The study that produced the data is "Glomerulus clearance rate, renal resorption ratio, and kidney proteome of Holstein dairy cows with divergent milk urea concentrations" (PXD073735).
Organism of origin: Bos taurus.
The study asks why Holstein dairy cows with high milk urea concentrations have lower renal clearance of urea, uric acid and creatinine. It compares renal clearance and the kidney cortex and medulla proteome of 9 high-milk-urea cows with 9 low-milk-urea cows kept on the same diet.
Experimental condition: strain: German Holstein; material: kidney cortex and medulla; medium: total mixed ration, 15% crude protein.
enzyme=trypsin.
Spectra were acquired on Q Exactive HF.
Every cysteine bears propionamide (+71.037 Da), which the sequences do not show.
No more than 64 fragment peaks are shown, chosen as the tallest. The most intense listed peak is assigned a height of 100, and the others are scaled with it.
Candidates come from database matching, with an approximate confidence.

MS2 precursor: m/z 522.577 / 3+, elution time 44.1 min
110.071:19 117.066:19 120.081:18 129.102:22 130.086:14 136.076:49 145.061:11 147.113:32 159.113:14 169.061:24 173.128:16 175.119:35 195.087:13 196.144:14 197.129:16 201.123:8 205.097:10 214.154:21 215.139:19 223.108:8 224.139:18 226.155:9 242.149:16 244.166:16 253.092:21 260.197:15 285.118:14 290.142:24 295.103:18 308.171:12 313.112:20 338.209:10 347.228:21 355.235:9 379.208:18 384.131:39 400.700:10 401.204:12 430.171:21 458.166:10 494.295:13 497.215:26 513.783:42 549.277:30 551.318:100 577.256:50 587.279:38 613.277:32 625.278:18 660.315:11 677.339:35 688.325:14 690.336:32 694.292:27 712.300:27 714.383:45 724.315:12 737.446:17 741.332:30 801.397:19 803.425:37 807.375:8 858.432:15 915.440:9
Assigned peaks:
  110.07 immonium H
  120.08 immonium F
  175.12 y1
  253.09 b2
  379.21 y3
  384.13 b3
  497.22 b4
  549.28 y5-CH4SO
  613.28 y5
  625.28 b5
  677.34 y6-CH4SO
  694.29 b6-H2O
  712.30 b6
  724.32 y6-NH3
  741.33 y6
  807.38 b7-H2O
Suggested sequence: DHMIQSLQSM[Oxidation]GFR - 0.99
Explained intensity: 28%
Bond coverage: 9 of 12
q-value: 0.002
Neutral mass: 1564.709 Da